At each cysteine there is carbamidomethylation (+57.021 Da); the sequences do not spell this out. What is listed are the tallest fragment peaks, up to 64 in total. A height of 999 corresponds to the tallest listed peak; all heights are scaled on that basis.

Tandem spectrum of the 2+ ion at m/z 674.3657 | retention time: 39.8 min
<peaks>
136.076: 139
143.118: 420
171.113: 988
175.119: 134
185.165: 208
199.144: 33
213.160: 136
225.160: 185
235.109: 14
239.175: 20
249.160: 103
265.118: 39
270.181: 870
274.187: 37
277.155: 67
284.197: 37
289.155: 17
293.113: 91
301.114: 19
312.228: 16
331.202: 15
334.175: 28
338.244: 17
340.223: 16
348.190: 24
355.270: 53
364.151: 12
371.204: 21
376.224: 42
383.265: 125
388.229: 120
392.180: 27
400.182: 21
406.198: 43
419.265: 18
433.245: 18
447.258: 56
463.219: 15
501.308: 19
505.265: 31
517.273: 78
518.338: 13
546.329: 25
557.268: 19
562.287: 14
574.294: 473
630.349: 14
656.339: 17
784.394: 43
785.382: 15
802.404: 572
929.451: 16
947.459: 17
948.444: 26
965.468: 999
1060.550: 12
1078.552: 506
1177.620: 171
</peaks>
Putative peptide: AVVLYEVGENVR - confident, 99%
Chemical formula: C60H98N16O19; Theoretical neutral mass: 1346.7194 Da; Precursor mass error: -1.9 ppm; Bond coverage: 9 of 11; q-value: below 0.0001; Source protein: Transcription termination/antitermination protein NusG (nusG, A0A0H3CCY8); Residues whose order the peaks leave open: A1-V2, E6-V7
Peak labels:
- y8+, 965.468
- b2+, 171.113
- b3+, 270.181
- y7+, 802.404
- y9+, 1078.552
- y5+, 574.294
- a2+, 143.118
- internal VL-CO, 185.165
- y10+, 1177.620
- immonium Y, 136.076
- internal VL, 213.160
- y1+, 175.119
- b4+, 383.265
- y3+, 388.229
- internal LY-CO, 249.160
- internal YE, 293.113
- y4+, 517.273
- internal LY, 277.155
- a4+, 355.270
- y7-H2O+, 784.394
- internal LYE, 406.198
- internal VLY, 376.224
- internal YE-CO, 265.118
- y2+, 274.187
- internal VV, 199.144
- internal VLYE, 505.265
- internal YEV, 392.180
- y8-NH3+, 948.444
- b5+, 546.329
- internal VGEN, 400.182
- y3-NH3+, 371.204
- y5-NH3+, 557.268
- internal GEN, 301.114
- y6-NH3+, 656.339
- y8-H2O+, 947.459
- internal VVL, 312.228
- y7-NH3+, 785.382
- y9-H2O+, 1060.550

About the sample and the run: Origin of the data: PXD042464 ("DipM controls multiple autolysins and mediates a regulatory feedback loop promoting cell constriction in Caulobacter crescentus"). Source species: Caulobacter vibrioides. Sample details: strain: NA1000 derivative; material: cells; extract: anti-FLAG co-immunoprecipitation after formaldehyde crosslinking. The enzyme used for digestion was trypsin. Fragmentation: HCD; instrument: Q Exactive Plus.